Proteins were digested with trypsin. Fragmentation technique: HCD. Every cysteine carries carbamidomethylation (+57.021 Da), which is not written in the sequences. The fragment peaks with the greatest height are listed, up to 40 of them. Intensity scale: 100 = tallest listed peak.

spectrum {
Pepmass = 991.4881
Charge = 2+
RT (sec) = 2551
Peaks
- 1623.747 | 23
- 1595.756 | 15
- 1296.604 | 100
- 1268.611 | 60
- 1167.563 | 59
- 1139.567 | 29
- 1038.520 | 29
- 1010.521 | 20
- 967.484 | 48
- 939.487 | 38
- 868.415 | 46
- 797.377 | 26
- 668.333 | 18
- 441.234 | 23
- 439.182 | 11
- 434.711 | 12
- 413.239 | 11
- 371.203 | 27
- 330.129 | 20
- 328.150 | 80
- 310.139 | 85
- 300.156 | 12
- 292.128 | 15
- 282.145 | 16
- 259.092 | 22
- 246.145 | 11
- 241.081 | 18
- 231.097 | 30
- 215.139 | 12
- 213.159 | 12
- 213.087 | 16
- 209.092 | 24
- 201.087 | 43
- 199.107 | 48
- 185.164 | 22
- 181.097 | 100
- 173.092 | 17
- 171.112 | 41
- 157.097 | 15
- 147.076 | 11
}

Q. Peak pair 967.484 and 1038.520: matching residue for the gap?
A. gap=71.036; residue=alanine (A); residue mass=71.037

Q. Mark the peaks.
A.
y2 147.076
y3 246.145
int EAV-H2O 282.145
int EAV 300.156
int EPT-H2O 310.139
int EPT 328.150
int AEE 330.129
b3 371.203
int PTEI 441.234
b6 668.333
b7 797.377
b8 868.415
a9 939.487
b9 967.484
a10 1010.521
b10 1038.520
a11 1139.567
b11 1167.563
a12 1268.611
b12 1296.604
a15 1595.756
b15 1623.747

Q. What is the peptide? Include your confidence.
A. VDRPAEEAVAEEPTEIVGA
Estimated confidence: 99%

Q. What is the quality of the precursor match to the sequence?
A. The error is -1.2 ppm, given a calculated m/z of 991.4893.